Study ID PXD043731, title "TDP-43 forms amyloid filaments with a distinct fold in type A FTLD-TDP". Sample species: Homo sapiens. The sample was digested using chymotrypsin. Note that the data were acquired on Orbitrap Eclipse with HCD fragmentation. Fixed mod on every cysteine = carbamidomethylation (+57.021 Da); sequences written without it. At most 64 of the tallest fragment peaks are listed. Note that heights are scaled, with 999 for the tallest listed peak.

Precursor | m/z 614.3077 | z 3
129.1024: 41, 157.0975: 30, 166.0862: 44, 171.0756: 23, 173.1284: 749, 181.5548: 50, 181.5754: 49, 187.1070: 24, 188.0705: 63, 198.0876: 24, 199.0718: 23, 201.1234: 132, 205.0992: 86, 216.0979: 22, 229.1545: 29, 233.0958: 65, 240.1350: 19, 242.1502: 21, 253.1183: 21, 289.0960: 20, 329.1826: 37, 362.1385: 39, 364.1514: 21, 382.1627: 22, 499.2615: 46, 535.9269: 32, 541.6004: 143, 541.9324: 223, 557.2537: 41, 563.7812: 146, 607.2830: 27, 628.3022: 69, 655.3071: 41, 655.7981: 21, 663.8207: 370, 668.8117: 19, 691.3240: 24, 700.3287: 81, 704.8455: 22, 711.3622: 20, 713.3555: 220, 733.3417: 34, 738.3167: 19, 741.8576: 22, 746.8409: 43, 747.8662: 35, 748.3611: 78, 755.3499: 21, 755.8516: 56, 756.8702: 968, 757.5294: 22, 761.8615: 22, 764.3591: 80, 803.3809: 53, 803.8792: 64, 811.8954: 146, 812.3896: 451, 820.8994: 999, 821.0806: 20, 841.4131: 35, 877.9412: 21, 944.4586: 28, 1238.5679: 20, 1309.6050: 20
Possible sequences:
#1 SLQSVAEERAGRHCGAL - 99%
Calculated monoisotopic mass: 1839.9010 Da; Protein match: Large ribosomal subunit protein eL15 (RPL15, P61313); Position in protein: 97-113; Observed mass: 1839.901 Da; Order not fixed by the main ion series: S1-L2, S4-V5, A10-G11, C14-L17
Annotated peaks: 173.13: a_2 | 187.11: int. SV | 198.09: int. QS-H2O | 201.12: b_2 | 216.10: int. QS | 242.15: y_3-H2O | 289.10: int. CGA | 329.18: b_3 | 499.26: y_9²⁺ | 557.25: y_5 | 563.78: y_10²⁺ | 628.30: y_11²⁺ | 655.31: y_12-NH3²⁺ | 663.82: y_12²⁺ | 704.85: y_13-NH3²⁺ | 711.36: b_13²⁺ | 713.36: y_6 | 747.87: y_14-H2O²⁺ | 748.36: y_14-NH3²⁺ | 756.87: y_14²⁺ | 811.90: y_15-H2O²⁺ | 812.39: y_15-NH3²⁺ | 820.90: y_15²⁺ | 841.41: y_8 | 1238.57: y_11-NH3 | 1309.61: y_12-NH3